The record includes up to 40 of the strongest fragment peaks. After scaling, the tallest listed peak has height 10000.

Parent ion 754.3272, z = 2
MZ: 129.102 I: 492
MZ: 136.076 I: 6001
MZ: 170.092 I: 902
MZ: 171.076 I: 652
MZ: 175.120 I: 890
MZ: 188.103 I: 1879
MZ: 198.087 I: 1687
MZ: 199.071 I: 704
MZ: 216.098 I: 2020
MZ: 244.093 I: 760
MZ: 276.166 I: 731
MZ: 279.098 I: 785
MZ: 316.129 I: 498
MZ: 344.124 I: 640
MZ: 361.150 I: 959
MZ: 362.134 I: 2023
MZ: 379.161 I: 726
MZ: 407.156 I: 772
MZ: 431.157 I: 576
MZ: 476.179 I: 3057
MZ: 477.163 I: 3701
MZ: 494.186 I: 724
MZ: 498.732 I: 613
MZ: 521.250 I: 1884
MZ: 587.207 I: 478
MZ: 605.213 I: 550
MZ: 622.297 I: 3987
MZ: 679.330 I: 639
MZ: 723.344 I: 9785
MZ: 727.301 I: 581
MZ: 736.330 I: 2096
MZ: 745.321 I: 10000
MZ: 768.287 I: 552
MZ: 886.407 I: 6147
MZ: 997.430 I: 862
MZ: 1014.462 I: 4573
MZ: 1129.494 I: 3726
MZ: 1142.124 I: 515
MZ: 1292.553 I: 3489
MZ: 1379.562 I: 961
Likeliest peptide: QSYDQYTTNMTR (firm)
Calculated mass: 1506.6409 Da | Mass error: -0.7 ppm | Matched intensity: 87% | Bonds covered: 9 of 11 | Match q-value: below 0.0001 | Protein: Protein TraG (traG, P33790) | Position in protein: 725-736 | Organism: Escherichia coli | Precursor neutral mass: 1506.640 Da
Fragment ions:
  745.32 precursor-H2O 2+
  723.34 y6
  886.41 y7
  136.08 Imm-Y
  1014.46 y8
  622.30 y5
  1129.49 y9
  477.16 b4-NH3
  1292.55 y10
  476.18 b4-H2O
  362.13 b3-NH3
  216.10 b2
  521.25 y4
  188.10 a2
  198.09 b2-H2O
  361.15 b3-H2O
  175.12 y1
  279.10 int(YD)
  407.16 int(YDQ)
  244.09 int(DQ)
  276.17 y2
  379.16 b3
  494.19 b4
  199.07 b2-NH3
  498.73 y8-H2O 2+
  768.29 b6-NH3

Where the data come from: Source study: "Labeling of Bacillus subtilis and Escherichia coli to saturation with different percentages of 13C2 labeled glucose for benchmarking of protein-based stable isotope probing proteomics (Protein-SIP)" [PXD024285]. The study's record names Escherichia coli and Bacillus subtilis subsp. subtilis 6051-HGW. Benchmark for protein-based stable isotope probing: Escherichia coli and Bacillus subtilis pure cultures were grown to saturation labeling with glucose in which 0 to 10% was replaced by single-carbon labeled 13C2 glucose (eight levels, triplicate cultures). Proteomes were measured to test algorithms estimating 13C content of peptides. Sample conditions: strain: K12; material: cells; medium: M9 minimal medium with glucose; treatment: glucose-2-13C labeling; dose: 0% 13C2 glucose (natural abundance). enzyme=trypsin. Instrument: Q Exactive Plus, HCD.